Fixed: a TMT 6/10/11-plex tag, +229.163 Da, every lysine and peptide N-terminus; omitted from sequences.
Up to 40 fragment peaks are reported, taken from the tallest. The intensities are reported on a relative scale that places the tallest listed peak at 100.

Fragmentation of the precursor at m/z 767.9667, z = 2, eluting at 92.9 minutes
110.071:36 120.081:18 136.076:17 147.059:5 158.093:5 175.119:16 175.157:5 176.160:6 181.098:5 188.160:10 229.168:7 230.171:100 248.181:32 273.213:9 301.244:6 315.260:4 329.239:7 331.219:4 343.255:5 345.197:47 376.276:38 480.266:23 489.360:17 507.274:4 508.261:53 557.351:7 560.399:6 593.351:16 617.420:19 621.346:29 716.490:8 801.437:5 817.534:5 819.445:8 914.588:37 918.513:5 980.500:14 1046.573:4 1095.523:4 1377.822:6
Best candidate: DYLPTVGALK
ID confidence: 99%
Modified residues: only the fixed ones | Intensity explained: 67% | Backbone bonds with an ion: 9 of 9 | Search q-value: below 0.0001 | From protein: Mdm2-binding protein (MTBP, Q96DY7) | Location: 182-191 | Species: Homo sapiens | Measured neutral mass: 1533.919 Da
Identified fragments: 376.276 (y1), 489.360 (y2), 560.399 (y3), 617.420 (y4), 716.490 (y5), 817.534 (y6), 914.588 (y7), 345.197 (b1), 508.261 (b2), 621.346 (b3), 819.445 (b5), 918.513 (b6), 1046.573 (b8), 801.437 (b5-H2O), 480.266 (a2), 593.351 (a3), 136.076 (Imm-Y), 230.171 (whole tag)

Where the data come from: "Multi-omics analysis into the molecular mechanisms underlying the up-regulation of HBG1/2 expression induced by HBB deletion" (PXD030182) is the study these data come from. Organism of origin: Homo sapiens. Experimental condition: strain: HUDEP2; material: cells; mixed conditions: wild type and HBB knockout. The proteins underwent trypsin digestion. Peptides were fragmented with HCD and the spectra were recorded on LTQ Orbitrap.